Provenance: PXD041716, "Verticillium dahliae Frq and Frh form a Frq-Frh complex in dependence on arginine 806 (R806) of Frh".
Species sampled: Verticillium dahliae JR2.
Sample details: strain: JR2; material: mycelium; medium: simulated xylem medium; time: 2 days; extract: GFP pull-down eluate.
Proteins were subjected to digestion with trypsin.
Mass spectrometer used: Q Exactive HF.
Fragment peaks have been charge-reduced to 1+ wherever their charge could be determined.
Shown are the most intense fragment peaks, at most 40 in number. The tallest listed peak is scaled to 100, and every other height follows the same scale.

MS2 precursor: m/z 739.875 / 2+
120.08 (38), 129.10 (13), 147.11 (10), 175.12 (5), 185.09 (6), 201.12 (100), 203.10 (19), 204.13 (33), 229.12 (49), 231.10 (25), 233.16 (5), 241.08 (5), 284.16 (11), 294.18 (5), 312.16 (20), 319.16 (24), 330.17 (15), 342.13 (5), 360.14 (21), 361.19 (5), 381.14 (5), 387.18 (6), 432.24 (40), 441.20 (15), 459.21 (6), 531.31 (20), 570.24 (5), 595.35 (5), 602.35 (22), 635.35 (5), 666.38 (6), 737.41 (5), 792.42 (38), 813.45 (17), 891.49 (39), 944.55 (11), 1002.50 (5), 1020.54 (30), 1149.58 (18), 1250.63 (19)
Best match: DLTEEVW(kyn)AVLDGK (fairly high)
Mods: oxidation to kynurenine on W7
Formula: C65H103N15O24
Calculated mass: 1477.7300 Da
Stretches of unproven order: D1-L2
Fragment annotation:
147.11,y1 +K
204.13,y2 +G
319.16,y3 +D
432.24,y4 +L
531.31,y5 +V
602.35,y6 +A
792.42,y7 +W(kyn)
891.49,y8 +V
1020.54,y9 +E
1149.58,y10 +E
1250.63,y11 +T
229.12,b2 +DL
330.17,b3 +T
459.21,b4 +E
129.10,y1-H2O
312.16,b3-H2O
441.20,b4-H2O
570.24,b5-H2O
201.12,a2
203.10,internal TE-CO
231.10,internal TE
342.13,internal TEE-H2O
360.14,internal TEE
361.19,internal VW(kyn)A